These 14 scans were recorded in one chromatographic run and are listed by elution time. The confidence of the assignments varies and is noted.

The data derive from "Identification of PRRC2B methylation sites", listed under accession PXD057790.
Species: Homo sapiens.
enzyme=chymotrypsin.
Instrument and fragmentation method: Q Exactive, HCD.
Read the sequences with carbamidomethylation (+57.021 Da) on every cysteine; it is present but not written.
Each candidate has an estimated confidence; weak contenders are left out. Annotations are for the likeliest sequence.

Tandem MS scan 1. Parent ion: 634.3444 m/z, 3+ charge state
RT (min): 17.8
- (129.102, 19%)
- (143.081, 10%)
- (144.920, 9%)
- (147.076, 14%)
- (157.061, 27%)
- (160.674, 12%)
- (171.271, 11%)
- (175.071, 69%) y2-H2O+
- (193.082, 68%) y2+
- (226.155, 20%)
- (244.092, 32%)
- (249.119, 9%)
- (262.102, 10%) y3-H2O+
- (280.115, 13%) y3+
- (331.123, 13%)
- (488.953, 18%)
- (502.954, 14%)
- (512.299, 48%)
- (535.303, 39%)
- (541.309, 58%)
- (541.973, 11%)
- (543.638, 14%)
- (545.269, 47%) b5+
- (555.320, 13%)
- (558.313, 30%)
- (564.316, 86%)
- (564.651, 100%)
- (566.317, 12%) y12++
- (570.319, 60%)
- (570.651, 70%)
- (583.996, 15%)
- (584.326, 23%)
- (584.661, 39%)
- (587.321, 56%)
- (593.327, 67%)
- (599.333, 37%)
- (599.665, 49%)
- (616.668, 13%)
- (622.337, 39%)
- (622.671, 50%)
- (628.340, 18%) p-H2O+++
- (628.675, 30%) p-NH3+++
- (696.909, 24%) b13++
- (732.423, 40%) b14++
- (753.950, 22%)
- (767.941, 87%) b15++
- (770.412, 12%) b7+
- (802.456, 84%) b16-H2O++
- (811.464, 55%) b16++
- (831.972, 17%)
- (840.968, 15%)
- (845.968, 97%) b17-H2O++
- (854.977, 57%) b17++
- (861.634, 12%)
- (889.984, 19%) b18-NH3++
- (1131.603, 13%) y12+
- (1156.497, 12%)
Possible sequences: {"REGTTPKPKRAAVAASSSS": "90%"}
Precursor mass error: -0.7 ppm | Backbone bonds with an ion: 7 of 18 | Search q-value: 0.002

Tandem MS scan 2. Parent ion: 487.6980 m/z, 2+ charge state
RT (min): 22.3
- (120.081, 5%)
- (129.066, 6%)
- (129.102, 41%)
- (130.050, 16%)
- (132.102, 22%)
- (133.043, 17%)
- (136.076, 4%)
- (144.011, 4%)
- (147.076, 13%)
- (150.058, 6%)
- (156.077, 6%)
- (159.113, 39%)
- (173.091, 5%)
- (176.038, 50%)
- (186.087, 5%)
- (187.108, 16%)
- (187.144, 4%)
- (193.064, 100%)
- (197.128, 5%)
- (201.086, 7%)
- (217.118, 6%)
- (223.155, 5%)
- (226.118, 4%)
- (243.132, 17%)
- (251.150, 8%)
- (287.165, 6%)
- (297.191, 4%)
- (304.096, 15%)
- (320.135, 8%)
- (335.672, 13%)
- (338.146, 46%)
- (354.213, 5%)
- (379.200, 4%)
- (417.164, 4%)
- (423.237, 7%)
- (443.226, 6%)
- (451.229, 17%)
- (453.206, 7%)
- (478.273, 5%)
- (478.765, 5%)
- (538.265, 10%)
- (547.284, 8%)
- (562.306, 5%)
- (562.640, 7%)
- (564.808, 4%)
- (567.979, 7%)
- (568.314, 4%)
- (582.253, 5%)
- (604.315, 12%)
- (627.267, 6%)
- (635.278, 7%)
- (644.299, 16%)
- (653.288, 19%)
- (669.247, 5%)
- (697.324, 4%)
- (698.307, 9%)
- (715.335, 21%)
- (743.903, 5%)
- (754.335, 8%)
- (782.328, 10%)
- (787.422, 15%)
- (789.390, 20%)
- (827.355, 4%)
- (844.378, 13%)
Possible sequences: unidentified

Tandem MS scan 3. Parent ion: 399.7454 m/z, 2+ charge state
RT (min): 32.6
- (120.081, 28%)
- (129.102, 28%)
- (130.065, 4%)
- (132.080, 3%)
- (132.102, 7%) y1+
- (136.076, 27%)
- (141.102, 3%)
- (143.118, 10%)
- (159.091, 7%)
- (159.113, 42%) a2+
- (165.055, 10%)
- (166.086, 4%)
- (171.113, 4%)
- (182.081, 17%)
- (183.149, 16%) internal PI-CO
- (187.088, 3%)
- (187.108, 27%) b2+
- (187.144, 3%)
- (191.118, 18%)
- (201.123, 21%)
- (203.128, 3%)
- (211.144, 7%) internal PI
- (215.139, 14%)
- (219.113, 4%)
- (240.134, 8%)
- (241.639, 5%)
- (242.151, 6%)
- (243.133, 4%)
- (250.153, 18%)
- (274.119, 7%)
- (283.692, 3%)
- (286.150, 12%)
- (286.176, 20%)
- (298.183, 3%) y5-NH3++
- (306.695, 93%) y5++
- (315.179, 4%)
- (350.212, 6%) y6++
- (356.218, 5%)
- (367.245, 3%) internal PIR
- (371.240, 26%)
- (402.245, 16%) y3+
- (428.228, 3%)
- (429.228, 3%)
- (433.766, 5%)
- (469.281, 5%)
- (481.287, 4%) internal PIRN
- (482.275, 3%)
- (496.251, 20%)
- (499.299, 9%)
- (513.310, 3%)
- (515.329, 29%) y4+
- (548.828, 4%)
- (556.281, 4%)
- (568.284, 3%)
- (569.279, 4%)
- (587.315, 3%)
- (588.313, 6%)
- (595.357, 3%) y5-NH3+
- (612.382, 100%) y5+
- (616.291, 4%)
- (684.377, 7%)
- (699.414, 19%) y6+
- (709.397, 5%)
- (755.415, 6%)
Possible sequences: {"VSPIRNL": "90%"}
Precursor mass error: +0.4 ppm | Backbone bonds with an ion: 5 of 6

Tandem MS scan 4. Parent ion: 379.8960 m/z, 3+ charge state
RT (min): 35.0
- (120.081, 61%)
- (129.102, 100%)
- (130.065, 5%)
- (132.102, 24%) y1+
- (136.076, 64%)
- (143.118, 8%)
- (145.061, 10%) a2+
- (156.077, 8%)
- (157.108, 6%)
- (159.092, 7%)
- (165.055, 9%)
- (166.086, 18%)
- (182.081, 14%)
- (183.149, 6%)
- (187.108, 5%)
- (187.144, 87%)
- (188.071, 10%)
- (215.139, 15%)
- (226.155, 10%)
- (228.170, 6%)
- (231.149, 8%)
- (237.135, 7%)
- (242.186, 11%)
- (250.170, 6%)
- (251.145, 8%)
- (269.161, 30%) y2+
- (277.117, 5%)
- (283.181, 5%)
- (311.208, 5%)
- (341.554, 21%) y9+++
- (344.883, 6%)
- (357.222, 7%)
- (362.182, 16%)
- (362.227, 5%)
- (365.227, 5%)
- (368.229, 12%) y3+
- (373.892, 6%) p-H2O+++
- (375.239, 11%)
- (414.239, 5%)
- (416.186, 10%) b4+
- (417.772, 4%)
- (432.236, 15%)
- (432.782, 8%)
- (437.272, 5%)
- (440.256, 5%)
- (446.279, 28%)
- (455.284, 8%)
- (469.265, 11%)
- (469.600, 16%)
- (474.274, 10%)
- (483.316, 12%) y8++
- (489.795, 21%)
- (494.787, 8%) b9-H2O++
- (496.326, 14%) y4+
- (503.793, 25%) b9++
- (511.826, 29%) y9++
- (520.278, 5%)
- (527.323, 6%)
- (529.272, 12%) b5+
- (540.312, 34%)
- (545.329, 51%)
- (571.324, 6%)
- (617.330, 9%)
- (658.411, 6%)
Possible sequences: {"DGSRLIKVHL": "99%"}
Precursor mass error: -0.4 ppm | Backbone bonds with an ion: 8 of 9 | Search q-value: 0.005

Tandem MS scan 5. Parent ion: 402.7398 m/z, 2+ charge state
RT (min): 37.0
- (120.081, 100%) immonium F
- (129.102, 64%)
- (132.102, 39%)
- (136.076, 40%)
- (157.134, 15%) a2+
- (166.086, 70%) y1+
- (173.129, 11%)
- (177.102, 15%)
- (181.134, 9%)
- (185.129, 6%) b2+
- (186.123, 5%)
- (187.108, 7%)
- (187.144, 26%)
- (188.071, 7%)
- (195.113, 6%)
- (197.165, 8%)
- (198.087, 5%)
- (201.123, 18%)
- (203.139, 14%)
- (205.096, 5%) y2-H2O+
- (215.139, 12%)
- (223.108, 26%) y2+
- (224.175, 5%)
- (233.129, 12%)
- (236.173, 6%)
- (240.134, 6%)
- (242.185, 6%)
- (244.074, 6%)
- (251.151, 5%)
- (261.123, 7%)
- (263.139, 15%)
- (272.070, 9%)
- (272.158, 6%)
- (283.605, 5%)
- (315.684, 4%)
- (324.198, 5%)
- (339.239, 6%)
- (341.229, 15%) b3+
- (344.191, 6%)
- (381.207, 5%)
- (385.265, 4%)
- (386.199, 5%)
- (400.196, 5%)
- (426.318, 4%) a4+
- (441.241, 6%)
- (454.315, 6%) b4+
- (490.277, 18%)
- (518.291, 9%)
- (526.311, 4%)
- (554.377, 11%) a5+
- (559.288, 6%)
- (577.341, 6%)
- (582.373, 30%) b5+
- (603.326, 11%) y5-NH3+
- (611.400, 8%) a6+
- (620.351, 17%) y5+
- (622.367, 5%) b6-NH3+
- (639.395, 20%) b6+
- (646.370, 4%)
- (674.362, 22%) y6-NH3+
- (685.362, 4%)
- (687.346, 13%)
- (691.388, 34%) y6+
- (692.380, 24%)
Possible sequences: {"LARIQGF": "95%"}
Precursor mass error: -0.4 ppm | Backbone bonds with an ion: 6 of 6 | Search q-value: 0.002

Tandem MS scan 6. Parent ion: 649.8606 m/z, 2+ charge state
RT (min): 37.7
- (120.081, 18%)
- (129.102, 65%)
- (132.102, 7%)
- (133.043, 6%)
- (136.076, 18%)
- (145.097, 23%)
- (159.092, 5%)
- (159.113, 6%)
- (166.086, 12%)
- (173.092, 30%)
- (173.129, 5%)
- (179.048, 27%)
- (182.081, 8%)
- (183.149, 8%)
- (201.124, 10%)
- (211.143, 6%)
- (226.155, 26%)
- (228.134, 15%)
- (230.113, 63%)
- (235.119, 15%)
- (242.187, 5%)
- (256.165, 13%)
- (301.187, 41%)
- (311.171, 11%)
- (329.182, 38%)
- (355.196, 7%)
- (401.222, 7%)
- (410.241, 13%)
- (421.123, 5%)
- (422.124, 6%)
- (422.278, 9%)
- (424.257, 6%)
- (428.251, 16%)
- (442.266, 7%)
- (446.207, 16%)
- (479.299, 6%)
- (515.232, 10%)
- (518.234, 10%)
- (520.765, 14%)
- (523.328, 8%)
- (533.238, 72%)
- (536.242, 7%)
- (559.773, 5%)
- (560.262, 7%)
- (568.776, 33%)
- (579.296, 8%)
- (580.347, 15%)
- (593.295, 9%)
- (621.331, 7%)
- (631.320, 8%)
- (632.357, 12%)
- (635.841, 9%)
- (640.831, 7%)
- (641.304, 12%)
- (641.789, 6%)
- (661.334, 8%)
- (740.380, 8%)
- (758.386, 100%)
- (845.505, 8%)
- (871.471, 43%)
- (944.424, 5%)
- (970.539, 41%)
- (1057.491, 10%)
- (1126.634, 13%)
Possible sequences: no peptide assigned

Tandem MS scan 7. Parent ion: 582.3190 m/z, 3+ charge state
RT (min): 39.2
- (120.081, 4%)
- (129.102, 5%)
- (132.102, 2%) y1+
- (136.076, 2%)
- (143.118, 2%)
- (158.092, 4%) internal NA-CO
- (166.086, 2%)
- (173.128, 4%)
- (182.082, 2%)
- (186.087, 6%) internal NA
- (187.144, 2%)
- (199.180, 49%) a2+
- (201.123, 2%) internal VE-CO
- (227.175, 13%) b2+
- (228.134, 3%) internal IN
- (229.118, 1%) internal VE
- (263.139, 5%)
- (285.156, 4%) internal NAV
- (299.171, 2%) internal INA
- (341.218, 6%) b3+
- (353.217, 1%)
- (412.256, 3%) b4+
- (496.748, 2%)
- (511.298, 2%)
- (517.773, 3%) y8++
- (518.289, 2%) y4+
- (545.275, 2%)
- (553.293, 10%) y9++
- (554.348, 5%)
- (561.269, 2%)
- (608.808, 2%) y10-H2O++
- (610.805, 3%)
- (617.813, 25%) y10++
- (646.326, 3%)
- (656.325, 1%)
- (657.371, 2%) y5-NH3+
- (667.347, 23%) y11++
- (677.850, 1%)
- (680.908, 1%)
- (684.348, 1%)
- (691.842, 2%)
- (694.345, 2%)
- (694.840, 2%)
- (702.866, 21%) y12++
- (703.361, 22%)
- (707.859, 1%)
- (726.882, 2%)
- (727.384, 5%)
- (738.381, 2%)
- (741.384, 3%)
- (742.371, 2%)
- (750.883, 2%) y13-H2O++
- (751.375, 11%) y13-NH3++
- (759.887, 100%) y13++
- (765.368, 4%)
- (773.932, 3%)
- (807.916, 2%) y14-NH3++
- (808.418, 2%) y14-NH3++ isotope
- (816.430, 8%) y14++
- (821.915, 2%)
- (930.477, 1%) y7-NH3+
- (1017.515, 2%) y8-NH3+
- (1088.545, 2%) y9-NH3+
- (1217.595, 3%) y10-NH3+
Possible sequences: {"LINAVEASCIRTREL": "99%"}
Precursor mass error: +2.9 ppm | Backbone bonds with an ion: 9 of 14 | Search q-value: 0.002

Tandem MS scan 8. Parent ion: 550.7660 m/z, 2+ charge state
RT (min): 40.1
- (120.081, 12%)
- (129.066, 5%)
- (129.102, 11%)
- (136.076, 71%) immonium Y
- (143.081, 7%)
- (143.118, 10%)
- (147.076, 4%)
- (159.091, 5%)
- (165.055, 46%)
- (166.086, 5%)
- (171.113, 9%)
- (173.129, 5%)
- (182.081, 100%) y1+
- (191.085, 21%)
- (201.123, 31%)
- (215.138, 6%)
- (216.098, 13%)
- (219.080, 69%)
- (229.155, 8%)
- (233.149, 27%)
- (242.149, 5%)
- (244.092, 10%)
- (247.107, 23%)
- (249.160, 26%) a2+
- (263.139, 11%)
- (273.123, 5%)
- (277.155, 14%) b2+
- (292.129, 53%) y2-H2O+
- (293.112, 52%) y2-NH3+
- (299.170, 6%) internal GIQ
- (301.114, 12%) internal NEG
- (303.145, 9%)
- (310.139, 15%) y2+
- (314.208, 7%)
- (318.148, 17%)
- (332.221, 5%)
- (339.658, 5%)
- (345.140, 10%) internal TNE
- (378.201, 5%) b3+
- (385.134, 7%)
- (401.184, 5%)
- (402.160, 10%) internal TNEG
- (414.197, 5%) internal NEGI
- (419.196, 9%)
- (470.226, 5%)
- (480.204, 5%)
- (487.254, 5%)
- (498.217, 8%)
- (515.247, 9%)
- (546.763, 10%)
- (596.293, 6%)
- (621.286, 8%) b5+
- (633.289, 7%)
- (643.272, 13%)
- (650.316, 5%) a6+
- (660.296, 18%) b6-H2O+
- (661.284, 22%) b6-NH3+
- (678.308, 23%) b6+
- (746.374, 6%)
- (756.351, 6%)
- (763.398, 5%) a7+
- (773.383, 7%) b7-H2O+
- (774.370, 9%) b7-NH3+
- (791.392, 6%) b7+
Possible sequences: {"YLTNEGIQY": "98%"}
Precursor mass error: -1.0 ppm | Backbone bonds with an ion: 6 of 8 | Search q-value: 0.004

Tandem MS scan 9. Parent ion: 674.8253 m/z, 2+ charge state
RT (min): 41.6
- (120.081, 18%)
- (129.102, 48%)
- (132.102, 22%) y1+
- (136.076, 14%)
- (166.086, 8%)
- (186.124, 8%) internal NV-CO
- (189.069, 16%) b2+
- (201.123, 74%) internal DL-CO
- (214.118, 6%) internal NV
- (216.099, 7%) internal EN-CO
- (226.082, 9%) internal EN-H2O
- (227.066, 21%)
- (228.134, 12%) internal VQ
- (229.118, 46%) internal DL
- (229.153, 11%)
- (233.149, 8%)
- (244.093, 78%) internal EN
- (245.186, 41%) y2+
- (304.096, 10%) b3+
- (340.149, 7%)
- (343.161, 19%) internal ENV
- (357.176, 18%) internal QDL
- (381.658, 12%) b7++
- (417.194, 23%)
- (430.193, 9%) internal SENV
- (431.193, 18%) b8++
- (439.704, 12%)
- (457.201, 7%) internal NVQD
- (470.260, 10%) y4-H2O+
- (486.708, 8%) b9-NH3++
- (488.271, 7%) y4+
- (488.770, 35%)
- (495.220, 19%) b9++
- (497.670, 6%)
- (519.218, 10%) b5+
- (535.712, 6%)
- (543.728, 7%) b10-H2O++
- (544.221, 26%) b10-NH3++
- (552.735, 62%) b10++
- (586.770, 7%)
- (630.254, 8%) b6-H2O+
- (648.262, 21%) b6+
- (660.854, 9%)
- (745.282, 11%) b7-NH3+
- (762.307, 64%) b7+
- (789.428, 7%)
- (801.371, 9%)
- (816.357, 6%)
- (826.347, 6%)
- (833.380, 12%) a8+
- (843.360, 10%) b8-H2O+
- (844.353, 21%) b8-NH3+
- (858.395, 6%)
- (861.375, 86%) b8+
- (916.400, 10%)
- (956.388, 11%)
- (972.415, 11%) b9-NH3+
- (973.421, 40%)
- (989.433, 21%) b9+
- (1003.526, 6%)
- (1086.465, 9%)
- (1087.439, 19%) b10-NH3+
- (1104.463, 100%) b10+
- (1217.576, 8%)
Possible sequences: {"MGDKSENVQDLL": "99%"}
Precursor mass error: +1.5 ppm | Backbone bonds with an ion: 9 of 11 | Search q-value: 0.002

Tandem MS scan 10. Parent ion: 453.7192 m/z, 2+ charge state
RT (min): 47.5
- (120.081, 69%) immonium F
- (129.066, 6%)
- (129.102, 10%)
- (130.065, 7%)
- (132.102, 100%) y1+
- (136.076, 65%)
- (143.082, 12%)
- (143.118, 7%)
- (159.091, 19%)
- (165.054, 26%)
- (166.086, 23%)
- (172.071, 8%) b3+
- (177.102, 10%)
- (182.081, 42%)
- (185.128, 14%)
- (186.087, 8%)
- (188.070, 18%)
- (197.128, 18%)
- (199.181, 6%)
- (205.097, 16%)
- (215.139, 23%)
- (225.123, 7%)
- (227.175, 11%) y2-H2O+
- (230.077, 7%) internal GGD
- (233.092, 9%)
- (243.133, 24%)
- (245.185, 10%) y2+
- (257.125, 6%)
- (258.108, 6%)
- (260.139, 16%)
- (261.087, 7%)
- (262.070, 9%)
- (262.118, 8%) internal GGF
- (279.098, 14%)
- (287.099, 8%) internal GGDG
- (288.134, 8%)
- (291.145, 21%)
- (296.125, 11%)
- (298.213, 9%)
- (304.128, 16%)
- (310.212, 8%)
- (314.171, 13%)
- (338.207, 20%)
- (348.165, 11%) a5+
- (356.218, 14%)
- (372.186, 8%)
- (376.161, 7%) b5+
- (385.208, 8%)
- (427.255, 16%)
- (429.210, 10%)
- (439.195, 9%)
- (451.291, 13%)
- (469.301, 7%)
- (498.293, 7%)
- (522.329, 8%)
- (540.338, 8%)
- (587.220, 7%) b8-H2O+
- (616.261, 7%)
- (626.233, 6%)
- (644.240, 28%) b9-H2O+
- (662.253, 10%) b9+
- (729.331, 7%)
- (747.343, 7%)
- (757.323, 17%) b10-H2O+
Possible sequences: {"GGGFGGDGGLL": "85%"}
Precursor mass error: -0.5 ppm | Backbone bonds with an ion: 4 of 10 | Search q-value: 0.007

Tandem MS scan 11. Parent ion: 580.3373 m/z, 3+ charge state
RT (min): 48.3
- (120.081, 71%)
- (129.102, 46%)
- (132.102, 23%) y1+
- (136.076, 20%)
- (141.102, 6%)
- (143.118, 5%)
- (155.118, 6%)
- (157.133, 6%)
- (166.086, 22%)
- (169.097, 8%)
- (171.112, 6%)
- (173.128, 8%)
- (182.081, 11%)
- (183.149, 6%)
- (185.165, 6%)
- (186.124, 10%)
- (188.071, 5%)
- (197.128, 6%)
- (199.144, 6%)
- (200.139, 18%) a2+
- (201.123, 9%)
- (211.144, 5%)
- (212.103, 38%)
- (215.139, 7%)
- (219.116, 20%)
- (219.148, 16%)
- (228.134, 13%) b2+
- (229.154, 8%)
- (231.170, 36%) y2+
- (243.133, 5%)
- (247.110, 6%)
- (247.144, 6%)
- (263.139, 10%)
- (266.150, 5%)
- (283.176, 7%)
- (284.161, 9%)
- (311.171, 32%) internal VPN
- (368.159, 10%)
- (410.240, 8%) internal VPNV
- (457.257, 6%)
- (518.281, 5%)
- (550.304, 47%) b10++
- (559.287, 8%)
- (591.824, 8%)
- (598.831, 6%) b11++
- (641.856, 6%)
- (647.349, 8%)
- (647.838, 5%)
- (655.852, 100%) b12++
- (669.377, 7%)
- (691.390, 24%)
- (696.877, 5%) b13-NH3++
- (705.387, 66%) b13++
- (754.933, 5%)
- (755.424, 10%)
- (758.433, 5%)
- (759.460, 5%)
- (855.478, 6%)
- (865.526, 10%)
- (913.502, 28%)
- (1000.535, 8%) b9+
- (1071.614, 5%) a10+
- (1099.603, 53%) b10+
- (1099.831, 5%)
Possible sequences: {"NIKCRASGLVPNVVVL": "99%"}
Precursor mass error: -1.3 ppm | Backbone bonds with an ion: 8 of 15 | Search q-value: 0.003

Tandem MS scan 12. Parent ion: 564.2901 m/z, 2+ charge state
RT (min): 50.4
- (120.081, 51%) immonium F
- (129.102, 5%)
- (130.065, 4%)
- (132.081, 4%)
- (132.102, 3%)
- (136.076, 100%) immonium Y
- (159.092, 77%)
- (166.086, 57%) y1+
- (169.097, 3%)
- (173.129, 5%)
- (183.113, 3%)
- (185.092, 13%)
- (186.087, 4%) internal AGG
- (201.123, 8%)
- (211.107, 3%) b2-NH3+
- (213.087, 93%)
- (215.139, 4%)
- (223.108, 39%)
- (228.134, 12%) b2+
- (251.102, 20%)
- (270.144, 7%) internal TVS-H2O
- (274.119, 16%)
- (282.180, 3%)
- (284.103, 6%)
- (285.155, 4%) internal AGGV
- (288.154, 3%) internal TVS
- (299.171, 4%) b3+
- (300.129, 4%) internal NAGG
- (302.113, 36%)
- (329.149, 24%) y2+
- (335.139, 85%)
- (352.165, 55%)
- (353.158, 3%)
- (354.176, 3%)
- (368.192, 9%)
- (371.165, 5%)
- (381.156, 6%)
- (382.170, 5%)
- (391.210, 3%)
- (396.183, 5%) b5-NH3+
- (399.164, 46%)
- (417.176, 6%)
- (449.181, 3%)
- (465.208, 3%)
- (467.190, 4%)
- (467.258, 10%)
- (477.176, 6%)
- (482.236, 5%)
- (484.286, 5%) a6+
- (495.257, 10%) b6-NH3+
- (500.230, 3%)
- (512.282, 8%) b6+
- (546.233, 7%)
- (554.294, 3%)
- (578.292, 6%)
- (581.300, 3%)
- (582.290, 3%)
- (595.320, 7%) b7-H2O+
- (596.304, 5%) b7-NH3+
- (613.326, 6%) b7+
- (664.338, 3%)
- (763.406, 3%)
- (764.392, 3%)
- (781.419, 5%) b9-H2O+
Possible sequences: {"LNAGGVTVSYF": "98%"}
Precursor mass error: -0.2 ppm | Backbone bonds with an ion: 6 of 10 | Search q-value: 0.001

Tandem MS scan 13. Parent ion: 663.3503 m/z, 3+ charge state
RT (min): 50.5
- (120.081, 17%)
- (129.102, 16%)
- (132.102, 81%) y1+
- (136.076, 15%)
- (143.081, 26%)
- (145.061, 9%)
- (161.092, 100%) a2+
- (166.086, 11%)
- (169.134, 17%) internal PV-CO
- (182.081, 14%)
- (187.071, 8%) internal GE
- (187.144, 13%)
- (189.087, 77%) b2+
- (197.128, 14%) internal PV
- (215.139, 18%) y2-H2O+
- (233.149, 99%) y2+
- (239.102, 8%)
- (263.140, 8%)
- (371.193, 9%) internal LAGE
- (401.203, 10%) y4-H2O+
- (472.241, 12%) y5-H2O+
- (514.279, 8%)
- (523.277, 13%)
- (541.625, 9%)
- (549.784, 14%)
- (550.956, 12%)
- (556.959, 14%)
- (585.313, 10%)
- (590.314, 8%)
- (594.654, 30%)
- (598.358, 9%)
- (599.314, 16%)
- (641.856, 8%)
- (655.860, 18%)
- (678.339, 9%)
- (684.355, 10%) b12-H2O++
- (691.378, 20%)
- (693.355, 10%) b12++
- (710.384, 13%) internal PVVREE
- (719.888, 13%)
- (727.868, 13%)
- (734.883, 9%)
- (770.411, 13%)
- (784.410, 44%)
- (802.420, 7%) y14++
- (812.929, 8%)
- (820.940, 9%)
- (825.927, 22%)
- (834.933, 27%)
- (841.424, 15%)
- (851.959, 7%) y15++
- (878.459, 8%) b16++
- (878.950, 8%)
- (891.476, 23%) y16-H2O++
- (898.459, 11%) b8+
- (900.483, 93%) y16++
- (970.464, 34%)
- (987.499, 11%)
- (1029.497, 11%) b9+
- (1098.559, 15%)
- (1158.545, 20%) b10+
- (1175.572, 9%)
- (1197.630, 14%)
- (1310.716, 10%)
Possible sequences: {"TSPVVREEMEKVLAGETL": "99%"}
Precursor mass error: -0.3 ppm | Backbone bonds with an ion: 9 of 17 | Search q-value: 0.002

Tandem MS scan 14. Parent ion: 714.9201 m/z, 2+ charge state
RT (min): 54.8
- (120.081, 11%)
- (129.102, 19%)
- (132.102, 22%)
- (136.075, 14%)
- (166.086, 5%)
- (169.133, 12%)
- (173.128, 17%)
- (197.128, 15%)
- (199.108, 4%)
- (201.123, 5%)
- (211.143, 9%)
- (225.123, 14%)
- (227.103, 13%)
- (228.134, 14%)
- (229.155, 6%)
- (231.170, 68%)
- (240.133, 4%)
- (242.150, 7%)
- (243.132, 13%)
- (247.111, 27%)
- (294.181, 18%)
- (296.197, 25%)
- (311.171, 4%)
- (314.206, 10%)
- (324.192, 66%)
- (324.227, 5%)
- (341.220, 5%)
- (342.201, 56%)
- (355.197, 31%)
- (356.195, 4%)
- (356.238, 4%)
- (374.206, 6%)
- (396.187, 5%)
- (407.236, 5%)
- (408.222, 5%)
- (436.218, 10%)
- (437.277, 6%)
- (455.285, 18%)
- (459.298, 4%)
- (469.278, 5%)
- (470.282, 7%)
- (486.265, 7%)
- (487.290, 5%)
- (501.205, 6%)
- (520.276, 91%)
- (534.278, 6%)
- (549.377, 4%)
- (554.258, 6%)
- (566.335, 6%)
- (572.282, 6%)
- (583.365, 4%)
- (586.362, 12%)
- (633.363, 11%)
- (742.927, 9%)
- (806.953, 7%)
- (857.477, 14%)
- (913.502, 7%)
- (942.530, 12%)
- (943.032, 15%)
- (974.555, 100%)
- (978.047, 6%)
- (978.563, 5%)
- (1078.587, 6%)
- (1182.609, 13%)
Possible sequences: no peptide assigned